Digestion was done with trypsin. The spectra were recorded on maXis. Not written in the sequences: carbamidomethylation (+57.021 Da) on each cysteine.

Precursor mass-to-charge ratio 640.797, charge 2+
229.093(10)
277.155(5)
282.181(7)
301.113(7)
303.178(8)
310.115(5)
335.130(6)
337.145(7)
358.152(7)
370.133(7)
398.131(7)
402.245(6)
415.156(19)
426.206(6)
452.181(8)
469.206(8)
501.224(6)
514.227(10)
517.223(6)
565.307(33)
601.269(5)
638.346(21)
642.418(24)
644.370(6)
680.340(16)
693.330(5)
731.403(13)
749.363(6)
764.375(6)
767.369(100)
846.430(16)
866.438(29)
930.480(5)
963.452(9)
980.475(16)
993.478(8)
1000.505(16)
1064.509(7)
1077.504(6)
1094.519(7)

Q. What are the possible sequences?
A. DANNVSDYVQR
Estimated probability: 0.99

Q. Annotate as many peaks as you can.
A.
y6: 767.369
y4: 565.307
y7: 866.438
b4: 415.156
y8: 980.475
y5: 680.340
int NN: 229.093
b5: 514.227
y8-NH3: 963.452
y2: 303.178
b3: 301.113
b4-NH3: 398.131
y9: 1094.519
y9-NH3: 1077.504
y6-H2O: 749.363
y3: 402.245
b6: 601.269

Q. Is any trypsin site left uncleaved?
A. No site was missed.

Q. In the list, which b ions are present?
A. b3, b4, b5 and b6.

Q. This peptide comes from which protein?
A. DENN domain and WD repeat-containing protein SCD1 (SCD1, Q8RXA7), residues 651 to 661 (not unique: other genes encoding it, 1).